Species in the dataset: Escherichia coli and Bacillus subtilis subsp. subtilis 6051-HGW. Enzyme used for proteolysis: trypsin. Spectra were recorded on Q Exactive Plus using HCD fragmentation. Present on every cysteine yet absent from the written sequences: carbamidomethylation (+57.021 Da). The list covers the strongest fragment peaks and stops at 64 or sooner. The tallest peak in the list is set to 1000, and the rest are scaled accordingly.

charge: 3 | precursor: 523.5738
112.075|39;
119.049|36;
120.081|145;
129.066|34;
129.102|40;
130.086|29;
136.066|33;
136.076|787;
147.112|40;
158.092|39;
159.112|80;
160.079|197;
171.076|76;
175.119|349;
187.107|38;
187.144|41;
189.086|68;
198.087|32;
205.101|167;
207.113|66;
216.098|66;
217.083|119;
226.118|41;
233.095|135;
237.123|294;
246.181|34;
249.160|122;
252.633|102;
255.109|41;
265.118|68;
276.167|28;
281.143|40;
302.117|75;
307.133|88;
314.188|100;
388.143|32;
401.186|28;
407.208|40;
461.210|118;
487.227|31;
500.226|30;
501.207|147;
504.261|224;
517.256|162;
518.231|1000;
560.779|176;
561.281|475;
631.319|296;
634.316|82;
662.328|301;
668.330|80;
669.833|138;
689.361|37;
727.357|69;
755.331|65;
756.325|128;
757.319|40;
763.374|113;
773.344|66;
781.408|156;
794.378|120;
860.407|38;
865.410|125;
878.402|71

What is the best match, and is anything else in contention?
MTSVGSQDTTGPMTR
Est. probability: 0.99

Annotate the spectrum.
158.092 y1-NH3
175.119 y1
205.101 a2
233.095 b2
252.633 y4^2+
276.167 y2
281.143 y5^2+
302.117 b3-H2O
388.143 GSQD internal
401.186 b4-H2O
407.208 y3
487.227 y4-NH3
504.261 y4
561.281 y5
662.328 y6
763.374 y7
878.402 y8
Likely also present: TDAQNTAAYIGNGDR, charge 3, m/z 522.91; its peaks: b2 217.083, y4 461.210, y5 518.231, y6 631.319, b8 773.344, y7 794.378, y8 865.410